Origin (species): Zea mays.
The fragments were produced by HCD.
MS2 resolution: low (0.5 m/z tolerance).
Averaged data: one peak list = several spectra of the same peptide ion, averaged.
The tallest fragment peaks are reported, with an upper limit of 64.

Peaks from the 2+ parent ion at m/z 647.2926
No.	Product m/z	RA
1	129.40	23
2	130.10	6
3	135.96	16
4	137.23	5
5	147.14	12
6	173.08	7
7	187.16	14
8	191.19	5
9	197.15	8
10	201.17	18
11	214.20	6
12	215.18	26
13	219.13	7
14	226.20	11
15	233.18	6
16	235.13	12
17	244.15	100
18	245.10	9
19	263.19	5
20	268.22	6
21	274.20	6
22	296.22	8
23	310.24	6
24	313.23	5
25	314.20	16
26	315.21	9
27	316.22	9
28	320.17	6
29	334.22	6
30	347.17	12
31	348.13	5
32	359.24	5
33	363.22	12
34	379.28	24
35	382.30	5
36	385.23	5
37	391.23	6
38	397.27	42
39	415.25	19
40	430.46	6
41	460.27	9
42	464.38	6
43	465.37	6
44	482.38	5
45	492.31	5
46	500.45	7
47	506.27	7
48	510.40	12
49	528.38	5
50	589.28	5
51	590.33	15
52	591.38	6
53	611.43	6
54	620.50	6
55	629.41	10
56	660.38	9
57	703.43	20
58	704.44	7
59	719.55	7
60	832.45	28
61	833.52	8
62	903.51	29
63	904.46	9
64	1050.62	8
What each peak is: 147.14 -> y1, 359.24 -> y3, 590.33 -> y5, 703.43 -> y6, 832.45 -> y7, 903.51 -> y8, 391.23 -> b4, 130.10 -> y1-NH3, 363.22 -> a4, 226.20 -> y2-H2O or b3-H2O, 244.15 -> b3 or y2, 833.52 -> y7 isotope, 904.46 -> y8 isotope
Proposed peptide: AGDFAELC(cam)ADPK
Conf.: 99%
Modifications: carbamidomethylation on C8 | Chemical formula: C55H84N14O20S | Matched intensity: 35% | Stretches of unproven order: A1-F4, C8-A9, D10-P11